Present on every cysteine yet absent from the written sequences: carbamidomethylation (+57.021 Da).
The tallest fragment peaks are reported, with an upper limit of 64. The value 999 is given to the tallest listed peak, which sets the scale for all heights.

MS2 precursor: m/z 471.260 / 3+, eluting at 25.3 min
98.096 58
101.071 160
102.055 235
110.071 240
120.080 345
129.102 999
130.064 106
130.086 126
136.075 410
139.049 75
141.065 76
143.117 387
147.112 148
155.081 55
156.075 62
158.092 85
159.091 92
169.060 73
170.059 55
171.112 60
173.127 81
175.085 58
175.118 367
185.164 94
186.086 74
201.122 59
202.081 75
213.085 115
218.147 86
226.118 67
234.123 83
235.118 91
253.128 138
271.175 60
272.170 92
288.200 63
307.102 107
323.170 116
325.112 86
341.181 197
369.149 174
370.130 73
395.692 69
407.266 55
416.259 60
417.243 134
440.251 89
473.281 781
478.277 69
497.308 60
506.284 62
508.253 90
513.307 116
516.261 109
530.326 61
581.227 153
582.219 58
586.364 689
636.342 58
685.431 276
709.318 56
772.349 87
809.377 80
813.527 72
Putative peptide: QGSNPDKVIGQLR, probability 99%
Matched intensity: 40%
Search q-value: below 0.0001
Observed mass: 1410.758 Da
Labelled peaks: 101.071 (a1) | 158.092 (a2) | 169.060 (b2-NH3) | 175.118 (y1) | 186.086 (b2) | 271.175 (y2-NH3) | 288.200 (y2) | 341.181 (PDK internal) | 369.149 (b4-H2O) | 370.130 (b4-NH3) | 407.266 (y7²⁺) | 416.259 (y3) | 440.251 (PDKV internal) | 473.281 (y4) | 513.307 (y9²⁺) | 581.227 (b6-H2O) | 586.364 (y5) | 685.431 (y6) | 709.318 (b7-H2O) | 809.377 (b8-NH3) | 813.527 (y7)

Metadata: In terms of species, the sample is from Phaeodactylum tricornutum. Conditions of this sample: material: cells. Proteins were proteolysed with trypsin. Mass spectrometer used: Q Exactive Plus.